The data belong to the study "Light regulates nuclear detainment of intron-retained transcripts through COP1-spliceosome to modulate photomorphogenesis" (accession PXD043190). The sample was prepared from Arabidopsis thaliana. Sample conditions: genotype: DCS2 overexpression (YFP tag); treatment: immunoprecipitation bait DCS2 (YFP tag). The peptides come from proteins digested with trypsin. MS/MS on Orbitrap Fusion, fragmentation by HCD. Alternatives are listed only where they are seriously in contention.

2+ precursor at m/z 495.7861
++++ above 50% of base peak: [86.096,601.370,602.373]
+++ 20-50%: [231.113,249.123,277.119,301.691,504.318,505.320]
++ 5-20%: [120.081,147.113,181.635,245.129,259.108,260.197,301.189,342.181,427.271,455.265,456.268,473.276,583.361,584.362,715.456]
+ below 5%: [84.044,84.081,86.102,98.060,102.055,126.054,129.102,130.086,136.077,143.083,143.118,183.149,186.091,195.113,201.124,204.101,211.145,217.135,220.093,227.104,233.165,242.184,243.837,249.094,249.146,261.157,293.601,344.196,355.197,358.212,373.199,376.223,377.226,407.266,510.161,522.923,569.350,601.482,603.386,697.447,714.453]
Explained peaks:
147.113: y1
260.197: y2
407.266: y3
504.318: y4
601.370: y5
301.189: y5^2+
714.453: y6
277.119: b2
129.102: y1-H2O
130.086: y1-NH3
242.184: y2-H2O
259.108: b2-H2O
102.055: a1
249.123: a2
183.149: internal LP-CO
195.113: internal PP
211.145: internal LP
217.135: internal PF-CO
233.165: internal FL-CO
245.129: internal PF
261.157: internal FL
342.181: internal PPF
358.212: internal FLP
455.265: internal FLPP
84.044: immonium E-H2O
84.081: immonium K-NH3
86.096: immonium L/I
120.081: immonium F
Ranking: {"EFLPPFIK": "99%"}
Modifications: none | Precursor mass error: -1.0 ppm | Explained intensity: 58% | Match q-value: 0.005 | Order taken from the database: E1-F2